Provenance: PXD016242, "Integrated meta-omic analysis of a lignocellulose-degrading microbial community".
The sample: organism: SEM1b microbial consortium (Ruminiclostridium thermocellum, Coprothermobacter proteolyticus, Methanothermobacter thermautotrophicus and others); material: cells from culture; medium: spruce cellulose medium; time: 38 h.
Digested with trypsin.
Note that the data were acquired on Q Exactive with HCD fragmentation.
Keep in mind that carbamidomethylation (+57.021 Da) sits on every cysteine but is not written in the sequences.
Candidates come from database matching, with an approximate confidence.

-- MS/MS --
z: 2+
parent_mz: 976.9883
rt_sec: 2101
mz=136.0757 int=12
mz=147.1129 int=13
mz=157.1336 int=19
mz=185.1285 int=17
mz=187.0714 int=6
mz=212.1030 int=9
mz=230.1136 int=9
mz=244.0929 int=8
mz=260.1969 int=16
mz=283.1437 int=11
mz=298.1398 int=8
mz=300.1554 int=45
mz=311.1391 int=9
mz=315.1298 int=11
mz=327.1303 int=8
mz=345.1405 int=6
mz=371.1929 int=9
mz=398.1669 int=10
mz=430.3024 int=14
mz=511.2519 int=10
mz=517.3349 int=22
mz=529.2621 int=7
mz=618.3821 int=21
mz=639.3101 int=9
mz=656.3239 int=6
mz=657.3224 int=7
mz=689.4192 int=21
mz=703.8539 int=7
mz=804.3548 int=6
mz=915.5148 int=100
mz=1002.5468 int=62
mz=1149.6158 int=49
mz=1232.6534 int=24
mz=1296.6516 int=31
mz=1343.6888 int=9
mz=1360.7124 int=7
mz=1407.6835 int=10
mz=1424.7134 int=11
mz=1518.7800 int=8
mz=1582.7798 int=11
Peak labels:
y1	147.11
a2	157.13
b2	185.13
internal DA	187.07
internal TQ-H2O	212.10
internal TQ	230.11
internal DAG	244.09
y2	260.20
internal PEA	298.14
b3	300.16
internal DAGT	345.14
b4	371.19
y4	430.30
b6-H2O	511.25
y5	517.33
b6	529.26
y6	618.38
b7-H2O	639.31
b7	657.32
y7	689.42
y13-H2O++	703.85
b8	804.35
y9	915.51
y10	1002.55
y11	1149.62
y12-CH4SO	1232.65
y12	1296.65
y13-CH4SO	1360.71
y13-NH3	1407.68
y13	1424.71
y15-CH4SO	1518.78
y15	1582.78
Peptide matches:
  ALDAGTQM[+15.9949]FSPEATSGLIK (0.99)
Mods: oxidation on M8; Chemical formula: C84H137N21O30S; Calculated monoisotopic mass: 1951.9561 Da; Matched intensity: 89%; Cleavages seen: 14 of 18; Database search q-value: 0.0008; Protein match: Methyl-coenzyme M reductase I subunit beta (mcrB, O27236); Observed mass: 1951.962 Da; Order not fixed by the main ion series: A1-L2, G5-T6, P11-E12, G16-L17